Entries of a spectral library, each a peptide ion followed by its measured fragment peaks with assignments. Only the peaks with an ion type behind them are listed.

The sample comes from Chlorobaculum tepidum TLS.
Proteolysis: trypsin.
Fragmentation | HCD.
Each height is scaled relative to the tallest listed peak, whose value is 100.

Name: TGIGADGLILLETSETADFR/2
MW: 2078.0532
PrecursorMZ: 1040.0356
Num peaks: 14
305.163 8 y2-NH3
322.188 100 y2
554.259 13 b7-H2O
592.274 8 y5-NH3
609.299 15 y5
657.359 13 a8
685.352 11 b8
738.349 8 y6
825.374 13 y7
926.421 35 y8
1055.463 23 y9
1168.547 48 y10
1281.634 70 y11
1394.715 40 y12
How sure: high, 99%

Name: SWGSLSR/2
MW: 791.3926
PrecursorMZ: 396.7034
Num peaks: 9
245.124 9 y2-NH3
246.123 42 a2
274.117 8 b2
344.674 7 y6-NH3^2+
375.237 4 y3
462.268 8 y4
501.279 12 y5-H2O
502.266 3 y5-NH3
519.288 100 y5
How sure: fairly high, 90%

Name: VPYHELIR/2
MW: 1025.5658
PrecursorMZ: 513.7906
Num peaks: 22
197.128 26 b2
215.139 21 int(EL-CO)
225.123 4 int(EL-H2O)
233.128 38 int(PY-CO)
243.134 23 int(EL)
261.124 13 int(PY)
267.109 7 int(HE)
288.203 7 y2
301.130 8 int(YH)
334.198 71 y5^2+
398.182 8 int(PYH)
401.287 21 y3
415.730 31 y6^2+
455.250 9 y7-H2O^2+
464.256 100 y7^2+
527.222 6 int(PYHE)
530.330 47 y4
640.307 3 int(PYHEL)
650.359 5 y5-NH3
667.388 96 y5
830.451 96 y6
927.503 42 y7
How sure: high, 99%

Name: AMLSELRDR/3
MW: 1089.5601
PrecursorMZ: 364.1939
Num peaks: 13
203.084 12 b2
280.169 57 y4^2+
290.145 15 y2
344.692 13 y5^2+
385.221 10 int(LRD)
388.207 64 y6^2+
429.219 15 y3-NH3
435.741 10 y7-H2O^2+
444.748 100 y7^2+
510.269 26 y8^2+
542.305 27 y4-NH3
671.346 12 y5-NH3
758.380 75 y6-NH3
How sure: high, 99%

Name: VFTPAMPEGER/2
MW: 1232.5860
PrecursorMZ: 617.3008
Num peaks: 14
219.149 45 a2
247.144 34 b2
252.134 9 int(TPA-H2O)
270.145 8 int(TPA)
300.137 7 int(PAM)
348.193 6 b3
443.708 17 y8^2+
485.228 10 y9-H2O^2+
570.254 8 y5-NH3
587.279 48 y5
718.319 24 y6
789.355 34 y7
886.408 100 y8
987.456 21 y9
How sure: high, 99%

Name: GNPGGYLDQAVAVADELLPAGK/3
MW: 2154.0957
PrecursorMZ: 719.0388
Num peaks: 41
186.123 2 y2-H2O
187.071 5 int(AD)
204.134 17 y2
212.102 3 int(NP)
217.082 2 int(DE-CO)
226.118 3 int(PAG)
243.134 3 int(EL)
244.092 5 int(DQ)
245.076 9 int(DE)
275.171 9 y3
309.119 4 b4-NH3
315.130 3 int(DQA)
316.114 7 int(ADE)
339.203 2 int(LPAG)
354.213 6 y4-H2O
357.177 3 int(LDQ)
358.161 7 int(DEL)
366.140 3 b5-NH3
372.224 100 y4
375.166 4 int(PGGY)
429.198 4 int(ADEL)
485.308 19 y5
488.250 6 int(PGGYL)
529.204 5 b6-NH3
546.231 3 b6
598.393 8 y6
603.278 13 int(PGGYLD)
642.286 2 b7-NH3
659.316 3 b7
727.435 6 y7
842.461 20 y8
913.499 23 y9
956.415 10 b10-NH3
973.446 13 b10
1012.567 10 y10
1055.486 3 b11-NH3
1072.510 6 b11
1083.605 14 y11
1126.520 4 b12-NH3
1143.547 9 b12
1182.670 3 y12
How sure: high, 99%